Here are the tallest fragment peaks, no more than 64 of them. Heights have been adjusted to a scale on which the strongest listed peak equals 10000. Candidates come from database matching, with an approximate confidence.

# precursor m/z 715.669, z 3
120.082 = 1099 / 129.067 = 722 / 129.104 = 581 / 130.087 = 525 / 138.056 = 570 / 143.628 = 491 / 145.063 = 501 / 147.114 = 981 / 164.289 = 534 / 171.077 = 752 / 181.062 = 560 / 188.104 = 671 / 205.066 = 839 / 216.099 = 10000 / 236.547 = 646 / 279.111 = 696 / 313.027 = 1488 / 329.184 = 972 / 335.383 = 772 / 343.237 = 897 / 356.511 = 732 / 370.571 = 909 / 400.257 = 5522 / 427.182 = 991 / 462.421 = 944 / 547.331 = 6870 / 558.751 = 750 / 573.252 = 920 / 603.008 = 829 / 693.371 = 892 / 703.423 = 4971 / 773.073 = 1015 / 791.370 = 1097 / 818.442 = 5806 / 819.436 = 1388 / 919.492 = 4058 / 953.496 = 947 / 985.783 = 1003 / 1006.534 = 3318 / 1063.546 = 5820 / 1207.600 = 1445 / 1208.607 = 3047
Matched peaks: 147.114 -> y1 +K | 343.237 -> y3 +PV | 400.257 -> y4 +G | 547.331 -> y5 +F | 703.423 -> y7 +GV | 818.442 -> y8 +D | 919.492 -> y9 +T | 1006.534 -> y10 +S | 1063.546 -> y11 +G | 1207.600 -> y13 +GS | 216.099 -> b2 +TN | 329.184 -> b3 +L | 573.252 -> b5 +DE | 791.370 -> b7 +FA | 129.104 -> y1-H2O | 130.087 -> y1-NH3 | 427.182 -> b4-NH3 | 188.104 -> a2 | 145.063 -> internal GS | 205.066 -> internal M[Oxidation]G | 120.082 -> Imm-F
Putative IDs:
1. TNLDEFAM[Oxidation]GSGSTDGVFGPVK [high]
Mods: oxidation on M8
Calculated mass: 2143.9732 Da
Share of listed intensity explained: 75%
Protein's organism: Homo sapiens

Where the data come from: Species of origin: Homo sapiens. The digesting enzyme was trypsin. Ion dissociation was performed by HCD.